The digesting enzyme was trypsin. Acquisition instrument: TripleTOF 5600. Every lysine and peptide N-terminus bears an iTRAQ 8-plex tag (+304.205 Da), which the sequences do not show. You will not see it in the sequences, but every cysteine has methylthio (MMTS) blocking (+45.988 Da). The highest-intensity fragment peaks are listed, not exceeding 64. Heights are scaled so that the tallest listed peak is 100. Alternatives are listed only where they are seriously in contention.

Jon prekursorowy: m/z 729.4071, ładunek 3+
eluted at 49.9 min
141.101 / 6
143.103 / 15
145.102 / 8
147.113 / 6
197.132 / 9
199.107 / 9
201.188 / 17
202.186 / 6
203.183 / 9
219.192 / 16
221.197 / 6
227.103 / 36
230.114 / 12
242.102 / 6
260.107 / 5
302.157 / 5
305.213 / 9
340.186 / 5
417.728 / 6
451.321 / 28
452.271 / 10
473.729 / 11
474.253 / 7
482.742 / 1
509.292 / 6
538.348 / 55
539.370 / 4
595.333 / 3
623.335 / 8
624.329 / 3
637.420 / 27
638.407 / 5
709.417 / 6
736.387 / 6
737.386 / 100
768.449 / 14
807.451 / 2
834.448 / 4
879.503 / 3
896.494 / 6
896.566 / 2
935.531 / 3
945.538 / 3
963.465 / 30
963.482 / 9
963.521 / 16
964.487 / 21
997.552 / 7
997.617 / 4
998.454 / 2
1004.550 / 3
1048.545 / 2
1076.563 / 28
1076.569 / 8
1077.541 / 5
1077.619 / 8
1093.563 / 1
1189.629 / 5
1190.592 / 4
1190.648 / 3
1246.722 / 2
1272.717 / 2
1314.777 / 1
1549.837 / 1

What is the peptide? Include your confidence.
FGGGNPELLTQMVSK
Confidence: 99%

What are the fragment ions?
internal-PE-CO: 199.107
internal-PE: 227.103
internal-TQ: 230.114
internal-QM: 260.107
tag ion: 305.213
internal-PEL: 340.186
y1: 451.321
b2: 509.292
y2: 538.348
b4: 623.335
y3: 637.420
b5: 737.386
y4: 768.449
b6: 834.448
y5-NH3: 879.503
b7: 963.482
y6: 997.552
b8: 1076.569
b9: 1189.629

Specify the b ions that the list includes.
b2, b4, b5, b6, b7, b8 and b9.

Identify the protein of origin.
Trifunctional enzyme subunit alpha, mitochondrial (HADHA, P40939), residues 611 to 625.

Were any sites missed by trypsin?
Zero.